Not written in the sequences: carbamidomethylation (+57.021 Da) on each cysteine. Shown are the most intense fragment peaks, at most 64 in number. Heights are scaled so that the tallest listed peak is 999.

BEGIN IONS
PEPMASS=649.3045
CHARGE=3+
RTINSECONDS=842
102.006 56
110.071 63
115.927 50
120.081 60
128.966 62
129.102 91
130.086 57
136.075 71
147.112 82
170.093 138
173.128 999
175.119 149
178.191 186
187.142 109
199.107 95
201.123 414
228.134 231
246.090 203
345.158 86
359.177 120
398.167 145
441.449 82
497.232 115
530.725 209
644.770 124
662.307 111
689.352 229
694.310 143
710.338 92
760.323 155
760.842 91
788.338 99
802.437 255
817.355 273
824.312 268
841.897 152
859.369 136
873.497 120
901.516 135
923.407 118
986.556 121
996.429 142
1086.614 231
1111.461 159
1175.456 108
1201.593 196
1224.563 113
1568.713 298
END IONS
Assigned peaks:
y1 175.12
y6 824.31
y8²⁺ 530.73
y9 1175.46
y10²⁺ 644.77
y11²⁺ 694.31
b2 201.12
y8-CH4SO 996.43
y9-CH4SO 1111.46
y11-CH4SO²⁺ 662.31
a2 173.13
NMV internal 345.16
imm. H 110.07
Assignment: SLINMVLDHVEDM(ox)EER
Probability correct: 90%
Mods: oxidation on M13
Precursor mass error: -0.2 ppm
Intensity explained: 38%
Observed mass: 1944.892 Da
Order taken from the database: S1-L2, I3-M5, H9-V10, E11-E15

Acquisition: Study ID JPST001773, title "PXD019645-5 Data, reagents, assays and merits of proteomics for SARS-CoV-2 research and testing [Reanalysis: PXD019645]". Digestion: trypsin. The experiment used Orbitrap Fusion Lumos as its mass spectrometer.